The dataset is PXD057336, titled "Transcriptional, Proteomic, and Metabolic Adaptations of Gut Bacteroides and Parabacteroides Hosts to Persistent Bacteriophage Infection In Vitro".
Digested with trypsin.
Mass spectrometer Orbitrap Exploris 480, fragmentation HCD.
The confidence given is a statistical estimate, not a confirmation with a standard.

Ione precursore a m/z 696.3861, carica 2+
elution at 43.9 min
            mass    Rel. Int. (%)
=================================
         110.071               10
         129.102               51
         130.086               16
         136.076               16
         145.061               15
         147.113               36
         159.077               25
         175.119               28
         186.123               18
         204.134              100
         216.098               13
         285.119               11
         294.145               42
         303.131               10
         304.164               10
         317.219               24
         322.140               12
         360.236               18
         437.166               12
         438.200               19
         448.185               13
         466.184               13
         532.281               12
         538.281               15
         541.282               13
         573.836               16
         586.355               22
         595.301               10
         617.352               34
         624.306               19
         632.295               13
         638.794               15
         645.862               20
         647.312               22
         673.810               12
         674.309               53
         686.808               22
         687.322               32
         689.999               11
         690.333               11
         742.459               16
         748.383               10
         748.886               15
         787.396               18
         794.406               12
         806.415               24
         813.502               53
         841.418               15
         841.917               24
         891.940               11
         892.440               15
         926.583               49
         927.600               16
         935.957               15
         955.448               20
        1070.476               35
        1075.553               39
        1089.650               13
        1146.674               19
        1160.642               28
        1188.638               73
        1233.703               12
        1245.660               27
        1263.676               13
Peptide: TGSGYIARPTAIGK
Certainty: 99%
PTMs: none
Monoisotopic mass: 1390.7569 Da
Mass error: +0.6 ppm
Explained intensity: 55%
Organism: Bacteroides intestinalis
Order taken from the database: P9-A11
Annotated peaks: y1-H2O (129.102); y1-NH3 (130.086); Imm-Y (136.076); int. GS (145.061); y1 (147.113); b2 (159.077); y2-H2O (186.123); y2 (204.134); b4-H2O (285.119); b4 (303.131); y3 (317.219); b5-H2O (448.185); b11²⁺ (538.281); y11²⁺ (573.836); y6 (586.355); y12²⁺ (617.352); y13²⁺ (645.862); y7 (742.459); b8 (806.415); y8 (813.502); y9 (926.583); b11 (1075.553); y10 (1089.650); y11 (1146.674); a12 (1160.642); b12 (1188.638); y12 (1233.703); b13 (1245.660)